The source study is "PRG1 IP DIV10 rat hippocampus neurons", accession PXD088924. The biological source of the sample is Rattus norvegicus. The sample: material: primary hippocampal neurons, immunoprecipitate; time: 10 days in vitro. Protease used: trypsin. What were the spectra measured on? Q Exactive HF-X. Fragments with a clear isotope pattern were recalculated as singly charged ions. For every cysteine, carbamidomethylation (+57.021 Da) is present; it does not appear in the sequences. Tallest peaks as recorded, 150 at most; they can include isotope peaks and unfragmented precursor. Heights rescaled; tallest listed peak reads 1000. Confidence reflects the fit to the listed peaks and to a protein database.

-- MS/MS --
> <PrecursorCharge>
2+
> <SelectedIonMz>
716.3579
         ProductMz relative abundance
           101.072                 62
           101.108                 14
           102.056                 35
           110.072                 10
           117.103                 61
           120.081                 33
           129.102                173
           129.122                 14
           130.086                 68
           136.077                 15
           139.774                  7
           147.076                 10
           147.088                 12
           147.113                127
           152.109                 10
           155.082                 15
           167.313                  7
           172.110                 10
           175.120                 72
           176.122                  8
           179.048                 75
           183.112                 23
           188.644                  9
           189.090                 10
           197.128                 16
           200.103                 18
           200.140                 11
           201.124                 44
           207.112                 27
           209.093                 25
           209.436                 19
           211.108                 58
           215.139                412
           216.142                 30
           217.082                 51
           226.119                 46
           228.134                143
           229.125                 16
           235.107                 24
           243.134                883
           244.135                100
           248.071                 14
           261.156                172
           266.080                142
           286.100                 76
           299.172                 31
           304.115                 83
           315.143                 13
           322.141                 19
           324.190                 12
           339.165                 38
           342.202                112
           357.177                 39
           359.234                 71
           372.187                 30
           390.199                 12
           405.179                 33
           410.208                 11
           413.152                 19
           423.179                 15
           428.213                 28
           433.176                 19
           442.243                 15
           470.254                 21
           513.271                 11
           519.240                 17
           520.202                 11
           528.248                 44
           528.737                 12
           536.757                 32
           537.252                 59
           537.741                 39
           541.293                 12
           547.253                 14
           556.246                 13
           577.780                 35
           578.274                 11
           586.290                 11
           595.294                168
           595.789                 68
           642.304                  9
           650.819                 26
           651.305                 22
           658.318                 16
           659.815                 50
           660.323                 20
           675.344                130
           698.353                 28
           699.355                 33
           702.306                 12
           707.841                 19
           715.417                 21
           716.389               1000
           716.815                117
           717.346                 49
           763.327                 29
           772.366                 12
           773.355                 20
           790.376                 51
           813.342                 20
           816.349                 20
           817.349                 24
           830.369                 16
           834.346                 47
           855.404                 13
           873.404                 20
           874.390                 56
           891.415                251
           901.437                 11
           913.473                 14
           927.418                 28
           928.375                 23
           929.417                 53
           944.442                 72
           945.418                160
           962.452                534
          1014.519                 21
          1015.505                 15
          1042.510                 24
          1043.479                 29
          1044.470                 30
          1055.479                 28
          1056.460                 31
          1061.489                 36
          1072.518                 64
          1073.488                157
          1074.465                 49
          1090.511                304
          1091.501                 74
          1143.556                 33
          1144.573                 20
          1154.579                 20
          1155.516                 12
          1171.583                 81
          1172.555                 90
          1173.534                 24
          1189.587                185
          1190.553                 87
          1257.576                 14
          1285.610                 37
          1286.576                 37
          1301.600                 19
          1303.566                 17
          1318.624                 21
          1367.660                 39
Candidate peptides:
1. LEVQATDREENK [0.99]
PTMs: none; Calculated mass: 1430.7001 Da; Error: +0.8 ppm; Explained intensity: 60%; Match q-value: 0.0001; Protein: DNA topoisomerase 1 (Top1, Q9WUL0); Measured neutral mass: 1430.701 Da; Order not shown by the fragments: none
Interpreted peaks: b2 (243.134), y8 (962.452), a2 (215.139), y9 (1090.511), y7 (891.415), y10 (1189.587), y1-H2O (129.102), y2 (261.156), y10++ (595.294), y8-NH3 (945.418), y9-NH3 (1073.488), int. VQ (228.134), y5 (675.344), y1 (147.113), b3 (342.202), b2 isotope (244.135), y10-NH3 (1172.555), y10-H2O (1171.583), y8-H2O (944.442), y1-NH3 (130.086), y9-H2O (1072.518), Imm-Q (101.072), y9-NH3++ (537.252), y7-NH3 (874.390), int. TD (217.082), y6 (790.376), y11++ (659.815), int. EVQ (357.177), int. EVQ-H2O (339.165), b11 (1285.610), Imm-E (102.056), y9-H2O++ (536.757), int. VQA (299.172), y3-H2O (372.187), a2 isotope (216.142), int. EVQA (428.213), y11-H2O++ (650.819), b9 (1042.510), y11-NH3++ (651.305), y11 (1318.624), a9 (1014.519), b4 (470.254), y7-H2O (873.404), y6-NH3 (773.355), p-NH3++ (707.841), y11-NH3 (1301.600), int. QA (200.103), y4 (519.240), y5-NH3 (658.318), Imm-K (101.108), b8 (913.473), y6-H2O (772.366), b5 (541.293), y3 (390.199), b3-H2O (324.190), int. VQ-CO (200.140), b10++ (586.290), int. QA-CO (172.110)